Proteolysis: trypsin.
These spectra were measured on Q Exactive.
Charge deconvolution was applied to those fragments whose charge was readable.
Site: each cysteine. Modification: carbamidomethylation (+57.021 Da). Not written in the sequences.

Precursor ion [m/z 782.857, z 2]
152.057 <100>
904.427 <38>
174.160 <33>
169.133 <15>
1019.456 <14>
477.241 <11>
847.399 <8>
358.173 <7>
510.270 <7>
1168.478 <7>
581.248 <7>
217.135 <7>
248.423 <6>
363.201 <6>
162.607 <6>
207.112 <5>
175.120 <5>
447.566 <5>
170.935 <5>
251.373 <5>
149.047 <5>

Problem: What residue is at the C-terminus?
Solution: R, that is, arginine.

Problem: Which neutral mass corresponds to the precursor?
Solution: The expression (m/z − 1.00728) × 2 evaluates to 1563.699 Da.

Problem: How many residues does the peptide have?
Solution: It has 14 residues.

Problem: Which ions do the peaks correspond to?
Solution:
175.120 y1 +R
363.201 y3 +ST
477.241 y4 +N
847.399 y7 +PCI
904.427 y8 +G
1019.456 y9 +D
358.173 b3 +(-17.03)-QVF

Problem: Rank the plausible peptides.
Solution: (-17.03)-QVFSTDGPCINSTR
Confidence in the match: near certain

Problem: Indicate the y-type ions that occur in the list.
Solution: y1, y3, y4, y7, y8 and y9.

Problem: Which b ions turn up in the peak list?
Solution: b3.

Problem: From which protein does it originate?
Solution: Mitochondrial Ribosomal Protein, Large (mrpl-39, Q4W5T0), residues 232 to 245.